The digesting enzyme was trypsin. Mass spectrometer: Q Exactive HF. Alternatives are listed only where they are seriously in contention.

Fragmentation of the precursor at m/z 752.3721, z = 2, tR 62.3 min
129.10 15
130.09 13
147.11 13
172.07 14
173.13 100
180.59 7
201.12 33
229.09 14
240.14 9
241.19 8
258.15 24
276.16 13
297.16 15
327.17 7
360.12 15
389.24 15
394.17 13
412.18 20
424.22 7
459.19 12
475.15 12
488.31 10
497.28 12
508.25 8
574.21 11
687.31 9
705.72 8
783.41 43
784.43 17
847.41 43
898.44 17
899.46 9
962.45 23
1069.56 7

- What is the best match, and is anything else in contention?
  1. SLGNGIDPM[Oxidation]DVIEK [99%]

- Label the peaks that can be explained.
  147.11  y1
276.16  y2
389.24  y3
488.31  y4
424.22  y7++
962.45  y8
201.12  b2
258.15  b3
129.10  y1-H2O
130.09  y1-NH3
240.14  b3-H2O
412.18  b5-NH3
173.13  a2
172.07  int(GN)
229.09  int(GNG)
360.12  int(DPM[Oxidation])
459.19  int(PM[Oxidation]DV)
475.15  int(DPM[Oxidation]D)

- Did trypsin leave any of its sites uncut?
  Zero.

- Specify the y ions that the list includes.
  y1, y2, y3, y4, y7 and y8.